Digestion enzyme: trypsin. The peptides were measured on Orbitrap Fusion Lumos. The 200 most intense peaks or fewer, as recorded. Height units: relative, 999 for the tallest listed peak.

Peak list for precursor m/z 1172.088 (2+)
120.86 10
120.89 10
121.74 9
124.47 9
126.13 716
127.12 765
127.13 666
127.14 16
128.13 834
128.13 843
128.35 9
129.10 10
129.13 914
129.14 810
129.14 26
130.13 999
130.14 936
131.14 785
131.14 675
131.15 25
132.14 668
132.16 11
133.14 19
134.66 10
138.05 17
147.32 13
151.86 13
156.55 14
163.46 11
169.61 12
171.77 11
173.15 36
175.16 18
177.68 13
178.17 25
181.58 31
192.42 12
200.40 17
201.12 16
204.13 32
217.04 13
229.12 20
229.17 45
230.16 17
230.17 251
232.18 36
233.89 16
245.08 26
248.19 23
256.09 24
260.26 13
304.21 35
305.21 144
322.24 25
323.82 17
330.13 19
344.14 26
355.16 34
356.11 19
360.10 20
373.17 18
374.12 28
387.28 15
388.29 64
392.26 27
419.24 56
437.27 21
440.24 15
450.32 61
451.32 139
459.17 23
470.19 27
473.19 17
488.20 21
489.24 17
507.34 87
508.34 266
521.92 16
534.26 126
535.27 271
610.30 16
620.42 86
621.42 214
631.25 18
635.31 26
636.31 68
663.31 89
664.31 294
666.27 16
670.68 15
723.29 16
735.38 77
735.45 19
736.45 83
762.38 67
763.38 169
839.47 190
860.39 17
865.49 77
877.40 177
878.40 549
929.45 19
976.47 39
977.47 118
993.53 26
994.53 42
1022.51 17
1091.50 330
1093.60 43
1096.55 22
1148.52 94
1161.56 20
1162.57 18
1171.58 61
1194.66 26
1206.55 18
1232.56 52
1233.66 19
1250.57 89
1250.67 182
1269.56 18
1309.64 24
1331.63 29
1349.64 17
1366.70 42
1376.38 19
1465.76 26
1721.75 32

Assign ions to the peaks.
reporter ion = 126.13; reporter ion = 127.12; reporter ion = 127.13; reporter ion = 127.14; reporter ion = 128.13; reporter ion = 128.13; reporter ion = 129.13; reporter ion = 129.14; reporter ion = 129.14; reporter ion = 130.13; reporter ion = 130.14; reporter ion = 131.14; reporter ion = 131.14; reporter ion = 131.15; reporter ion = 132.14; reporter ion = 133.14; int(TV) = 201.12; int(EV) = 229.12; int(DE) = 245.08; tag ion = 305.21; int(DVD) = 330.13; int(DEV) = 344.14; int(EED-H2O) = 356.11; int(VDGT) = 373.17; int(EED) = 374.12; y1 = 451.32; int(DEVD) = 459.17; int(VEED) = 473.19; y2 = 508.34; b2 = 535.27; y3 = 621.42; a3 = 636.31; b3 = 664.31; a4 = 735.38; y4 = 736.45; b4 = 763.38; b5-H2O = 860.39; y5 = 865.49; b5 = 878.40; b6 = 977.47; y6 = 994.53; y7 = 1093.60; y8 = 1194.66; b9-H2O = 1232.56; y9-H2O = 1233.66; b9 = 1250.57; b10-H2O = 1331.63; b10 = 1349.64; y10 = 1366.70; y11 = 1465.76

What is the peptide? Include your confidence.
[+304.2071]-DDEVDVDGTVEEDLGK[+304.2071], probability 0.99

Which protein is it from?
Endoplasmin (Hsp90b1, P08113), residues 22 to 37.

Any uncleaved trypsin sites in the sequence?
None were missed.

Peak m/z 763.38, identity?
m/z 763.38, ion b4, the first 4 residues (DDEV), charge 1+.